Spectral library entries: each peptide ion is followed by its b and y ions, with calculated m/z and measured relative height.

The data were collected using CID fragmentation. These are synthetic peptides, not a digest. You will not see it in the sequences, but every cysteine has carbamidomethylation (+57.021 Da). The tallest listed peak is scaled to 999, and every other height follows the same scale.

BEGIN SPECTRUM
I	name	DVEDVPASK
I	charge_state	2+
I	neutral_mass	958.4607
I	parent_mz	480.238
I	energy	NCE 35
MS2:
147.1128 [3] y1
201.6210 [1] y4^2
215.1026 [310] b2
234.1448 [11] y2
251.1552 [1] y5^2
305.1819 [5] y3
344.1452 [111] b3
373.1900 [89] y7^2
402.2347 [280] y4
422.7242 [13] y8^2
459.1722 [60] b4
501.3031 [65] y5
558.2406 [184] b5
616.3301 [265] y6
655.2933 [2] b6
726.3304 [7] b7
745.3727 [999] y7
813.3625 [13] b8
END SPECTRUM

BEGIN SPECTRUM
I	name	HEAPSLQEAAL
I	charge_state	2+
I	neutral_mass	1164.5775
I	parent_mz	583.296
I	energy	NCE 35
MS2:
203.1390 [18] y2
267.1088 [3] b2
274.1761 [6] y3
318.1610 [1] b6^2
338.1459 [14] b3
382.1903 [2] b7^2
403.2187 [15] y4
435.1987 [2] b4
446.7116 [40] b8^2
482.2302 [256] b9^2
517.7487 [999] b10^2
522.2307 [3] b5
531.2773 [19] y5
635.3148 [19] b6
644.3614 [2] y6
731.3934 [1] y7
763.3734 [26] b7
828.4462 [14] y8
892.4159 [18] b8
899.4833 [1] y9
963.4531 [49] b9
1034.4901 [15] b10
END SPECTRUM

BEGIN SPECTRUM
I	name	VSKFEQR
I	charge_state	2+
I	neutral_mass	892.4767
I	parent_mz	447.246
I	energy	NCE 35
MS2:
175.1190 [194] y1
187.1077 [71] b2
231.6392 [1] b4^2
290.1479 [29] y4^2
296.1605 [10] b5^2
303.1775 [556] y2
315.2027 [65] b3
354.1954 [896] y5^2
360.1898 [10] b6^2
397.7114 [999] y6^2
432.2201 [259] y3
462.2711 [101] b4
579.2885 [908] y4
591.3137 [269] b5
707.3835 [226] y5
719.3723 [153] b6
794.4155 [84] y6
END SPECTRUM

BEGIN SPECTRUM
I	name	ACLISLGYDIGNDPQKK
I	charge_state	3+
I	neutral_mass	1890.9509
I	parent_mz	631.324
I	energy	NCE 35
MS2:
232.0750 [131] b2
250.6632 [2] y4^2
275.2078 [2] y2
345.1591 [138] b3
393.7089 [3] y7^2
403.2664 [2] y3
450.2509 [12] y8^2
458.2432 [68] b4
500.3191 [21] y4
507.7644 [14] y9^2
545.2752 [17] b5
589.2960 [14] y10^2
615.3461 [8] y5
617.8068 [134] y11^2
658.3593 [21] b6
674.3488 [56] y12^2
715.3807 [7] b7
717.8648 [425] y13^2
729.3890 [5] y6
774.4069 [613] y14^2
786.4105 [6] y7
830.9489 [999] y15^2
899.4945 [7] y8
993.4710 [2] b9
1014.5214 [1] y9
1106.5551 [2] b10
1163.5765 [1] b11
1177.5848 [1] y10
1392.6464 [1] b13
END SPECTRUM

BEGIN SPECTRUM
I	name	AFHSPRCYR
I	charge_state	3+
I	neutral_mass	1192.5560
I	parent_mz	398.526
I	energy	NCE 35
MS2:
175.1190 [5] y1
219.1128 [51] b2
222.1055 [1] b4^2
270.6319 [2] b5^2
327.6606 [12] y4^2
338.1823 [34] y2
348.6824 [4] b6^2
356.1717 [57] b3
376.1870 [82] y5^2
419.7031 [331] y6^2
428.6978 [3] b7^2
443.2037 [15] b4
488.2325 [999] y7^2
498.2129 [12] y3
510.2294 [8] b8^2
540.2565 [5] b5
561.7667 [74] y8^2
654.3140 [1] y4
696.3576 [1] b6
751.3668 [1] y5
838.3988 [1] y6
856.3882 [1] b7
END SPECTRUM

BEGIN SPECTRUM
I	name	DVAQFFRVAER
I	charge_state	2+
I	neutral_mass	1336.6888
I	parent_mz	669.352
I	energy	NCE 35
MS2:
215.1026 [27] b2
286.1397 [16] b3
304.1616 [15] y2
375.1987 [27] y3
389.2219 [5] y6^2
414.1983 [12] b4
432.7218 [3] b7^2
462.7561 [19] y7^2
474.2671 [50] y4
482.2560 [3] b8^2
517.7745 [6] b9^2
526.7855 [25] y8^2
561.2667 [27] b5
562.3040 [50] y9^2
582.2958 [4] b10^2
611.8382 [999] y10^2
630.3682 [38] y5
708.3351 [5] b6
777.4366 [11] y6
864.4363 [60] b7
924.5050 [8] y7
963.5047 [13] b8
1034.5417 [30] b9
1052.5636 [4] y8
1123.6007 [2] y9
1163.5844 [199] b10
END SPECTRUM

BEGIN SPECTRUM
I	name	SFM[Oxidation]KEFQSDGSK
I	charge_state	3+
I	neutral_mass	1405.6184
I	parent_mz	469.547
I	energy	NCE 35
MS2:
146.0868 [1] y3^2
147.1128 [5] y1
234.1448 [115] y2
235.1077 [105] b2
247.1163 [4] y5^2
291.1663 [28] y3
311.1456 [11] y6^2
320.1440 [7] b5^2
382.1431 [41] b3
384.6798 [36] y7^2
393.6782 [33] b6^2
406.1932 [17] y4
449.2010 [30] y8^2
457.7075 [130] b7^2
493.2253 [142] y5
501.2235 [7] b8^2
510.2381 [4] b4
513.2485 [79] y9^2
558.7369 [11] b9^2
586.7662 [999] y10^2
587.2477 [512] b10^2
621.2839 [61] y6
639.2807 [28] b5
660.3005 [38] y11^2
768.3522 [8] y7
786.3491 [18] b6
897.3948 [4] y8
914.4077 [1] b7
1001.4397 [1] b8
1025.4899 [1] y9
END SPECTRUM

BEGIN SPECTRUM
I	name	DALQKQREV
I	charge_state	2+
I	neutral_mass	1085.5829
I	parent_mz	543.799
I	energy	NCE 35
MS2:
187.0713 [92] b2
247.1288 [5] y2
266.1479 [1] y4^2
300.1554 [140] b3
330.1954 [19] y5^2
342.6874 [1] b6^2
394.2247 [61] y6^2
403.2299 [193] y3
420.7379 [155] b7^2
428.2140 [93] b4
450.7667 [380] y7^2
485.2592 [340] b8^2
486.2853 [999] y8^2
531.2885 [363] y4
556.3090 [10] b5
659.3835 [485] y5
684.3675 [63] b6
787.4421 [268] y6
840.4686 [25] b7
900.5261 [32] y7
969.5112 [1] b8
971.5632 [1] y8
END SPECTRUM

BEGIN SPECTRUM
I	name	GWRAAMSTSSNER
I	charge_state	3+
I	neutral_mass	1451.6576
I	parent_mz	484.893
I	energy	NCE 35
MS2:
175.1190 [57] y1
236.1268 [1] b4^2
244.1080 [31] b2
253.1219 [21] y4^2
271.6453 [41] b5^2
296.6379 [178] y5^2
304.1616 [55] y2
337.1656 [262] b6^2
347.1617 [288] y6^2
380.6816 [218] b7^2
390.6778 [313] y7^2
400.2092 [80] b3
418.2045 [309] y3
431.2054 [417] b8^2
471.2463 [20] b4
474.7214 [349] b9^2
491.7166 [22] y9^2
505.2365 [776] y4
518.2375 [211] b10^2
527.2351 [10] y10^2
542.2834 [98] b5
575.2589 [106] b11^2
592.2686 [999] y5
605.2856 [59] y11^2
639.7802 [51] b12^2
673.3239 [301] b6
693.3162 [219] y6
698.3253 [20] y12^2
760.3559 [161] b7
780.3483 [157] y7
861.4036 [81] b8
911.3887 [15] y8
948.4356 [10] b9
END SPECTRUM

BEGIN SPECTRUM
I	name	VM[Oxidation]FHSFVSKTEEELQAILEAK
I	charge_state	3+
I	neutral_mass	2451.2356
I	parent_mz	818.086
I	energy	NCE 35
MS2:
230.6419 [4] y4^2
247.1111 [44] b2
266.1228 [4] b4^2
287.1840 [12] y5^2
309.6389 [19] b5^2
347.1925 [154] y3
383.1731 [27] b6^2
394.1795 [43] b3
432.7073 [37] b7^2
443.2738 [34] y8^2
460.2766 [300] y4
476.2233 [53] b8^2
531.2384 [136] b4
540.2708 [76] b9^2
572.3164 [82] y10^2
573.3607 [259] y5
590.7946 [186] b10^2
618.2704 [208] b5
636.8377 [44] y11^2
644.3978 [529] y6
655.3159 [227] b11^2
687.3616 [235] y12^2
719.8372 [248] b12^2
751.4091 [232] y13^2
765.3389 [247] b6
772.4564 [622] y7
784.3585 [247] b13^2
794.9250 [294] y14^2
840.9005 [322] b14^2
844.4593 [143] y15^2
864.4073 [568] b7
885.5404 [422] y8
904.9298 [676] b15^2
917.9935 [195] y16^2
940.4484 [433] b16^2
951.4393 [199] b8
961.5095 [672] y17^2
996.9904 [302] b17^2
1014.5830 [480] y9
1030.0389 [458] y18^2
1053.5325 [458] b18^2
1079.5343 [185] b9
1103.5731 [999] y19^2
1118.0537 [540] b19^2
1143.6256 [356] y10
1153.5723 [226] b20^2
1177.0908 [60] y20^2
1180.5819 [43] b10
1272.6682 [146] y11
1309.6245 [53] b11
1373.7158 [235] y12
1438.6671 [24] b12
1501.8108 [8] y13
1567.7097 [13] b13
1588.8429 [14] y14
1680.7938 [14] b14
1879.8895 [5] b16
END SPECTRUM

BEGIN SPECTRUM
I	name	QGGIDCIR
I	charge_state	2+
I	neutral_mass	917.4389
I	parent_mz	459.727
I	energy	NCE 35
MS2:
175.1190 [278] y1
186.0873 [16] b2
243.1088 [19] b3
282.1339 [3] y4^2
288.2030 [172] y2
356.1928 [47] b4
367.1867 [78] y6^2
395.6974 [12] y7^2
448.2337 [333] y3
471.2198 [67] b5
563.2606 [999] y4
631.2504 [4] b6
676.3447 [29] y5
733.3661 [68] y6
744.3345 [16] b7
790.3876 [21] y7
END SPECTRUM